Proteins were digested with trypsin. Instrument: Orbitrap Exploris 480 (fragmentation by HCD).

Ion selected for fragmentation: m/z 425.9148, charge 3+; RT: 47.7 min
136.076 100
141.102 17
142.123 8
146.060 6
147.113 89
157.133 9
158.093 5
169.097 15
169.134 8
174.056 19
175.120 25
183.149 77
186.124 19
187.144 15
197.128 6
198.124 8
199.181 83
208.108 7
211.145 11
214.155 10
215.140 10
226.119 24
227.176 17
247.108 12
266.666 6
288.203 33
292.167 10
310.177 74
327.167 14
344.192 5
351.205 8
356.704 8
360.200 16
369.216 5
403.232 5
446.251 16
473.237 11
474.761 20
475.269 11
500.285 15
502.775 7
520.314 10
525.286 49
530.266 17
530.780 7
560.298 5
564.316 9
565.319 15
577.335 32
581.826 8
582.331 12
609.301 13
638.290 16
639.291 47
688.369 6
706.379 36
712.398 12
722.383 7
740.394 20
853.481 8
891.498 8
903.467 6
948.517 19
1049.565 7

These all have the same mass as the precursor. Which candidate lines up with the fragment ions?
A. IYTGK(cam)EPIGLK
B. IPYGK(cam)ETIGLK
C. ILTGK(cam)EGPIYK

(C)

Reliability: strong
Fragment assignments:
- 147.113: y1 +K
- 310.177: y2 +Y
- 520.314: y4 +PI
- 577.335: y5 +G
- 706.379: y6 +E
- 891.498: y7 +K(cam)
- 446.251: y7++
- 948.517: y8 +G
- 474.761: y8++
- 1049.565: y9 +T
- 525.286: y9++
- 581.826: y10++ +L
- 227.176: b2 +IL
- 853.481: b8
- 565.319: b10++ +IY
- 292.167: y2-H2O
- 688.369: y6-H2O
- 475.269: b9-NH3++
- 199.181: a2
- 183.149: int. PI-CO
- 187.144: int. LT-CO
- 197.128: int. LT-H2O
- 211.145: int. PI
- 215.140: int. LT
- 344.192: int. TGK(cam)
- 473.237: int. TGK(cam)E
- 136.076: imm. Y